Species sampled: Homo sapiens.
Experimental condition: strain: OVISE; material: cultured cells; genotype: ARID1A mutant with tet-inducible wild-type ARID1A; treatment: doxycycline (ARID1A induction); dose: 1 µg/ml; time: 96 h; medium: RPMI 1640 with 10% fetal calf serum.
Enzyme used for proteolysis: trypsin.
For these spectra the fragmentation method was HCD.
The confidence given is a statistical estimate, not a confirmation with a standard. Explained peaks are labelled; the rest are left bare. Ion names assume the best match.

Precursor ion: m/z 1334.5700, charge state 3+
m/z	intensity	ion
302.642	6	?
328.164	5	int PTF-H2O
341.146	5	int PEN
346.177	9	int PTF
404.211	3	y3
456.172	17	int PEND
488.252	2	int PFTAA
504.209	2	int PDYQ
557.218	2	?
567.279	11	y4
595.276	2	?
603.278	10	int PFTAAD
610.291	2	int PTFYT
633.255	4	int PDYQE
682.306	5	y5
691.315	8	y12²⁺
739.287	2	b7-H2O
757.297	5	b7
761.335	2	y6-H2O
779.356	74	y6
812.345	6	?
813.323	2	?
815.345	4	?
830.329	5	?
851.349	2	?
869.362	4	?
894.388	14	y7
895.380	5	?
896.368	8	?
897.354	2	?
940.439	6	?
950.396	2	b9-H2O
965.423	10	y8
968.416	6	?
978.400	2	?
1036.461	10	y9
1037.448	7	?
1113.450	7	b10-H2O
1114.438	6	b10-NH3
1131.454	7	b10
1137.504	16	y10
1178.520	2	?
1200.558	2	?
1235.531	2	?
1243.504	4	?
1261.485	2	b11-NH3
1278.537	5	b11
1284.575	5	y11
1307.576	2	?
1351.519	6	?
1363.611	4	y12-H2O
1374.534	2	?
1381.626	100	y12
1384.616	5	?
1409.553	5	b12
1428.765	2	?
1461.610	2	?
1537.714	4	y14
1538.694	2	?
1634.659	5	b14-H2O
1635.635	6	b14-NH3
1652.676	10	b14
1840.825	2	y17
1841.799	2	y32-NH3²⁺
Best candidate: EATPENDPNYFMNEPTFYTSDGVPFTAADPDYQEK via the M+1 peak
Assignment confidence: 0.80
Not ruled out: EATPENDPNYFMN(deam)EPTFYTSDGVPFTAADPDYQEK, probability 0.10
Source protein: Polyadenylate-binding protein-interacting protein 1 (PAIP1, Q9H074)
Residues: 388-422
Precursor neutral mass: 4000.688 Da (M+1 peak)